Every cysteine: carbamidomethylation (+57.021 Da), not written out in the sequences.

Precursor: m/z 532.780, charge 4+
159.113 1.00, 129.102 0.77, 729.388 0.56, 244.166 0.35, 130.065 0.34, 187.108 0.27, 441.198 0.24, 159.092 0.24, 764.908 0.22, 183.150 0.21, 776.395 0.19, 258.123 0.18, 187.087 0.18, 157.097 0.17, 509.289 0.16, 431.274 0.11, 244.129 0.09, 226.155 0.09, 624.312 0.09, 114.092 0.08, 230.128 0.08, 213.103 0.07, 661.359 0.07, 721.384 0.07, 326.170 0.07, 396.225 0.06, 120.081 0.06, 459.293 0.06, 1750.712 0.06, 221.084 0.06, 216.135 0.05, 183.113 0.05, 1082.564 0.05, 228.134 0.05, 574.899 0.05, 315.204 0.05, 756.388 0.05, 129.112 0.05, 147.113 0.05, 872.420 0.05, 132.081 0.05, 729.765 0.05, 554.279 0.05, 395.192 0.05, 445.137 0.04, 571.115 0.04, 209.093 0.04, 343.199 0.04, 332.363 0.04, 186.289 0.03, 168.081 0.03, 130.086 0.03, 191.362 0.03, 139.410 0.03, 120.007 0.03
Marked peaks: {"y1": 147.113, "y2": 244.166, "y4": 459.293, "y7": 776.395, "y9^2": 509.289, "y11^2": 624.312, "y13^2": 729.388, "y14^2": 764.908, "b2": 187.108, "b3": 244.129, "b4": 343.199, "y1-18": 129.102, "y1-17": 130.086, "y2-18": 226.155, "y14-17^2": 756.388, "b5-18": 396.225, "a2": 159.113, "a3": 216.135, "a4": 315.204, "internal VG": 157.097, "internal GVA": 228.134, "internal AW-28": 230.128, "internal AW": 258.123, "internal PLD": 326.170, "internal PLDD": 441.198, "internal PLDDL": 554.279, "imm W": 159.092}
Best candidate: SVGVAWAPLDDLKDMASKPK (0.90)
Mods: none
Matched intensity: 72%
Measured neutral mass: 2127.091 Da
Order not fixed by the main ion series: S1-V2, A5-W6, P8-L9, L12-K13, D14-A16, S17-K18

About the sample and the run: The sample was sourced from Homo sapiens. Fragmentation by HCD.